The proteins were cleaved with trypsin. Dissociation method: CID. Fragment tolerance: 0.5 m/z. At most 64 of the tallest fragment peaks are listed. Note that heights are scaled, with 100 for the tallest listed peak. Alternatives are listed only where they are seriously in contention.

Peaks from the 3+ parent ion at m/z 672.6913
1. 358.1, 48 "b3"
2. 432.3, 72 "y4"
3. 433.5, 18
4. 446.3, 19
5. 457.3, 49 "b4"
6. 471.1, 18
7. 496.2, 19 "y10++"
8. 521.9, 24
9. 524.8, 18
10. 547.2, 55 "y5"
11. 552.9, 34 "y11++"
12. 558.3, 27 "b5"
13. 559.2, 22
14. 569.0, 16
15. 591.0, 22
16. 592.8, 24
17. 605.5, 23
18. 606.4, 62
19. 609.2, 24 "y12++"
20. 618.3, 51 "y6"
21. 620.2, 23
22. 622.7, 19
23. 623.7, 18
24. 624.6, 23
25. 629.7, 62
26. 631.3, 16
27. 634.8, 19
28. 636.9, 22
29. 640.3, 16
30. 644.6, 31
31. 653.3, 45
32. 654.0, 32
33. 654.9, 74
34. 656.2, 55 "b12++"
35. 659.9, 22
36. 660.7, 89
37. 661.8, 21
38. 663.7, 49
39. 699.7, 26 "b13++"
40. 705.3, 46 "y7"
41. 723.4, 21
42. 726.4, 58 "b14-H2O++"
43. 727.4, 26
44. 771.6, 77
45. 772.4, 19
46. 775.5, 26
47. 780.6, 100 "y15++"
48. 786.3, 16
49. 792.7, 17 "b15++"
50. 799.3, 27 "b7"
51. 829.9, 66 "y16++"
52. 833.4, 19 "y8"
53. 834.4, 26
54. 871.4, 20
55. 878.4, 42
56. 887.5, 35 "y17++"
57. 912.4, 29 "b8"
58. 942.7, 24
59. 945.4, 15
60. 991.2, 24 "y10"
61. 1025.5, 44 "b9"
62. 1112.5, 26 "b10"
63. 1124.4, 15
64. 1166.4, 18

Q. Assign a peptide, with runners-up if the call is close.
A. [Acetyl]-SLDVTQILLSAQSADGSIR (prob. 0.99)